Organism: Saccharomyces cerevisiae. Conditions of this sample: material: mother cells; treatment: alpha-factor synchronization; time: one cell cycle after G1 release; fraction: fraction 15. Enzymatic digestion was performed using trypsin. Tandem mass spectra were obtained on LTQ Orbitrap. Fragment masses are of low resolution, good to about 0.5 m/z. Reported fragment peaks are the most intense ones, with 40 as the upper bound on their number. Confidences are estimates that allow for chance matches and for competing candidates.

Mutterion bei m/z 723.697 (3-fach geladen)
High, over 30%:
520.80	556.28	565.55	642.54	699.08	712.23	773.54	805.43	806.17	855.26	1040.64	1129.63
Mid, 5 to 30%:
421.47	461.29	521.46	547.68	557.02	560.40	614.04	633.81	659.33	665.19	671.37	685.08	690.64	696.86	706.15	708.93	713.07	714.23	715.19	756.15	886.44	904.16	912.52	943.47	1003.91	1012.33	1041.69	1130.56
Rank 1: SAHHIHSASSNPGINVVDAQK (confidence 99%)
Intensity explained: 66%
Bond coverage: 11 of 20
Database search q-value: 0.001
Residues whose order the peaks leave open: S1-A2, H3-A8, S9-N11, A19-Q20
Annotation: 565.55 b11++, 699.08 b14++, 1040.64 y10, 520.80 y10++, 773.54 y7, 642.54 b13++, 855.26 b17++, 556.28 b11-H2O++, 1129.63 b11, 805.43 b16++, 659.33 y6, 560.40 y5, 1012.33 b20++, 756.15 b15++, 943.47 y9, 614.04 b12++, 671.37 y19+++, 912.52 b18++, 665.19 y13++, 1130.56 b11 isotope, 461.29 y4, 421.47 b8++, 886.44 y8